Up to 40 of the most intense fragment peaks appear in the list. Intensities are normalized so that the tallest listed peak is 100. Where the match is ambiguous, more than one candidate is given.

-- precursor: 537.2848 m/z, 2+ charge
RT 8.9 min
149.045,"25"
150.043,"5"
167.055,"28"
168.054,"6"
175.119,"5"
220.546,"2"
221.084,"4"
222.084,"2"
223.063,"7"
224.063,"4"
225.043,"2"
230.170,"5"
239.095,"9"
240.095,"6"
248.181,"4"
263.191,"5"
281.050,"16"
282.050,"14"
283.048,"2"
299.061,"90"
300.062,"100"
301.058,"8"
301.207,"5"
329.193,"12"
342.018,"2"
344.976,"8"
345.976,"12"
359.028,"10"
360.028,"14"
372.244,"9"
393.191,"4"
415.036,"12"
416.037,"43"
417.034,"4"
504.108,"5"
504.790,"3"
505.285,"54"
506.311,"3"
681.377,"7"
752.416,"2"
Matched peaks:
y1+	175.12
whole tag	230.17
b1+	301.21
y3-CH4SO+	329.19
b2+	372.24
y3+	393.19
precursor-CH4SO++	505.29
b5+	681.38
b6+	752.42
Candidate: (tmt)-AAPPN(deam)AM(ox)R [0.60]
Measured neutral mass: 1072.555 Da

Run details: organism=Oceanidesulfovibrio marinus. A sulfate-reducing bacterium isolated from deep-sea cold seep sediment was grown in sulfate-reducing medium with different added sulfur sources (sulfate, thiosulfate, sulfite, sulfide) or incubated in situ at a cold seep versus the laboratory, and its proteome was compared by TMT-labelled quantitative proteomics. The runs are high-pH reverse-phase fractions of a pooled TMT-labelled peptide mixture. Recorded for this sample: run type: fraction series; strain: CS1; material: cells. The proteins were cleaved with trypsin. Recorded with HCD fragmentation (instrument: Q Exactive Plus).